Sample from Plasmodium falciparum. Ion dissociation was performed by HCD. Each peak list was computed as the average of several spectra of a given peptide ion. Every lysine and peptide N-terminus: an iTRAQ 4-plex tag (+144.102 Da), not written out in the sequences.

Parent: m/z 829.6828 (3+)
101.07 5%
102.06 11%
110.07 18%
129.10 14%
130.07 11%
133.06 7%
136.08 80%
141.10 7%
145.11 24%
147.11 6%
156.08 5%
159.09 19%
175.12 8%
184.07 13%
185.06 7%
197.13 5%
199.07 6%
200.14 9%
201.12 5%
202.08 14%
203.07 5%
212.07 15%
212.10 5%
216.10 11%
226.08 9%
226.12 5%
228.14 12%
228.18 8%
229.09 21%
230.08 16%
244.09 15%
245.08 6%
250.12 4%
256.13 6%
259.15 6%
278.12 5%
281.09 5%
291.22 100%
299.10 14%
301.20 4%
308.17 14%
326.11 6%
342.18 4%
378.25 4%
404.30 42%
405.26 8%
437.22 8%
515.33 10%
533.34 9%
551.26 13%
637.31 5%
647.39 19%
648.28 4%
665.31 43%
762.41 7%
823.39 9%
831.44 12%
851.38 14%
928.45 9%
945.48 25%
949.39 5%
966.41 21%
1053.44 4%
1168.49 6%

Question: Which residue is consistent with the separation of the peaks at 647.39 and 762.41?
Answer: The two peaks differ by 115.02; this matches aspartate (D), residue mass 115.03.

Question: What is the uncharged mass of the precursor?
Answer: M = (m/z − 1.00728) × 3 = 2486.027 Da.

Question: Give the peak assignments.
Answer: y1 291.22, y2 404.30, y3 533.34, y4 647.39, y5 762.41, b1 308.17, b2 437.22, b3 551.26, b4 665.31, b5 851.38, b6 966.41, b7 1053.44, y3-H2O 515.33, y6-H3PO4 831.44, y7-H3PO4 945.48, b4-NH3 648.28, b6-NH3 949.39, a4 637.31, a5 823.39, int SN-H2O 184.07, int DS-H2O 185.06, int SN 202.08, int DS 203.07, int EN-CO 216.10, int EN-H2O 226.08, int NN 229.09, int DN 230.08, int EN 244.09, int NY-CO 250.12, int NY 278.12, imm E 102.06, imm Y 136.08, imm W 159.09, whole tag 145.11

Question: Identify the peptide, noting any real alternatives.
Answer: {"YENNWDSNNYNS(+79.97)DNEIK": "firm, 98%"}

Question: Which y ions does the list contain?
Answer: y1, y2, y3, y4 and y5.

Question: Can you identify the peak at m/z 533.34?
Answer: The peak at m/z 533.34 comes from y3, that is, the last 3 residues (EIK), charge 1+.